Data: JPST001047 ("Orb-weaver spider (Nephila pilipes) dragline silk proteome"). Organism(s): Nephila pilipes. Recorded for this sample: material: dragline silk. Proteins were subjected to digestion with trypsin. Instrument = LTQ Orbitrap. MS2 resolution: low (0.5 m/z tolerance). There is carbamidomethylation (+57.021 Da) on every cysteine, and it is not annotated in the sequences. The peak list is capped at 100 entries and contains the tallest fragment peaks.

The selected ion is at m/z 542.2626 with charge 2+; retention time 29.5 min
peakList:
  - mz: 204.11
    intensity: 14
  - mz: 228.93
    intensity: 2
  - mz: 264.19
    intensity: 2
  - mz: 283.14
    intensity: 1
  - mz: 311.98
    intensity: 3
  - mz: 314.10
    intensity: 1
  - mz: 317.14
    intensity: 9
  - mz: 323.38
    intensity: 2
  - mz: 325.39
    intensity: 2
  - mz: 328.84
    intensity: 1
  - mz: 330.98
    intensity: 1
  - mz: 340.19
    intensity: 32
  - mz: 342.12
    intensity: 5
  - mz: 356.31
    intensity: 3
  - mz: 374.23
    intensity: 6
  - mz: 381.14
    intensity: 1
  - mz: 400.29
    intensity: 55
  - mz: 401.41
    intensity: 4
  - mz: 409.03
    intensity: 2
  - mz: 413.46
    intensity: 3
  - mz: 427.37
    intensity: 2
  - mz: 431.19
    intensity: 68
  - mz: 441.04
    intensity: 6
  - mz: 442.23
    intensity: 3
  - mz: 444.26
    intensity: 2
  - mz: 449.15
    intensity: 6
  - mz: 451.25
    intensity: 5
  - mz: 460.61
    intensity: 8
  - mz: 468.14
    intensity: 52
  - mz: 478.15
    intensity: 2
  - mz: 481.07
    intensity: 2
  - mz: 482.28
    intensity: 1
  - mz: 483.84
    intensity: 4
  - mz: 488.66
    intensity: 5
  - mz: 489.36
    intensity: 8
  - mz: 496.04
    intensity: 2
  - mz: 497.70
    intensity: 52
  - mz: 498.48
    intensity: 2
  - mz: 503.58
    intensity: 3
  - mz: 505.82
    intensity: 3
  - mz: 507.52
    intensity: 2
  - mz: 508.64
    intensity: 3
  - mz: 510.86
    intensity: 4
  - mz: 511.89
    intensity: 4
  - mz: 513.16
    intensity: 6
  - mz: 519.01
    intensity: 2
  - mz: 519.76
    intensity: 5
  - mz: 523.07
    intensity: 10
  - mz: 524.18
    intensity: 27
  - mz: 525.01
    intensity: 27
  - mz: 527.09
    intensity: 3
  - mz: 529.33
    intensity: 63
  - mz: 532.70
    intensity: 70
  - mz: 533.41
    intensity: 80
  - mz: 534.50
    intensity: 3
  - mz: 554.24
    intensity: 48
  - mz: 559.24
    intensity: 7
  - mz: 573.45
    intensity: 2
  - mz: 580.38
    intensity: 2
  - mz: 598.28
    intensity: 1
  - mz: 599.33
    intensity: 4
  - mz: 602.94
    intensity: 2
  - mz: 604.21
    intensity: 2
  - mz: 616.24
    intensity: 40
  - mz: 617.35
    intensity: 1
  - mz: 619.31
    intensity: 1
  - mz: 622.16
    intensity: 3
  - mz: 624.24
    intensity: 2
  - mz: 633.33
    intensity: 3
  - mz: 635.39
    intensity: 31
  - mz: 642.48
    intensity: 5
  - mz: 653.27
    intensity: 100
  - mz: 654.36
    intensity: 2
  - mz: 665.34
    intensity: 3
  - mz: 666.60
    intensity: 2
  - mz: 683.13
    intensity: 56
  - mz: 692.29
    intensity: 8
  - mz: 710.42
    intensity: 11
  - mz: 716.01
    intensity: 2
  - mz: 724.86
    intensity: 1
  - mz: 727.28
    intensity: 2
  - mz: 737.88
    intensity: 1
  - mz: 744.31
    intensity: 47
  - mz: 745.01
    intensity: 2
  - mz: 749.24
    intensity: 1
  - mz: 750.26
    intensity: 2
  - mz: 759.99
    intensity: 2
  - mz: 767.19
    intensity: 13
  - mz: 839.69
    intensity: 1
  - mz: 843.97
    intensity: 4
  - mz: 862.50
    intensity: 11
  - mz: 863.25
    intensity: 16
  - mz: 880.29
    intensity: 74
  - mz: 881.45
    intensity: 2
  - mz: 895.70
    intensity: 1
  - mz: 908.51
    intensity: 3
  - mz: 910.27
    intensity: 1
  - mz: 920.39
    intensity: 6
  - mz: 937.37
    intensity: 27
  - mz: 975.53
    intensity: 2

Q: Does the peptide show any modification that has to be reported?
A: No modification to report.

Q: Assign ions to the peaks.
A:
204.11,y3
317.14,y4
374.23,y5
431.19,y6
559.24,y7
616.24,y8
744.31,y9
340.19,b4
468.14,b5
653.27,b7
710.42,b8
767.19,b9
880.29,b10
937.37,b11
451.25,b5-NH3
692.29,b8-H2O
750.26,b9-NH3
862.50,b10-H2O
920.39,b11-NH3
533.41,precursor-H2O 2+
617.35,y8 M+1
654.36,b7 M+1
881.45,b10 M+1

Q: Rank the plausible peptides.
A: GPGQQGQGGLGGA
Posterior probability: 99%

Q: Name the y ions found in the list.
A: y3, y4, y5, y6, y7, y8 and y9.

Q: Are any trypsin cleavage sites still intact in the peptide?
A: No site was missed.

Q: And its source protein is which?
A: Major ampullate spidroin 2A variant 3 (MaSp2A3, A0A8X6QY56), residues 899 to 911 (not unique: other genes encoding it, 1).

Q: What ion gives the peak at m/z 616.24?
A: The peak at m/z 616.24 is y8: the last 8 residues (GQGGLGGA), charge 1+.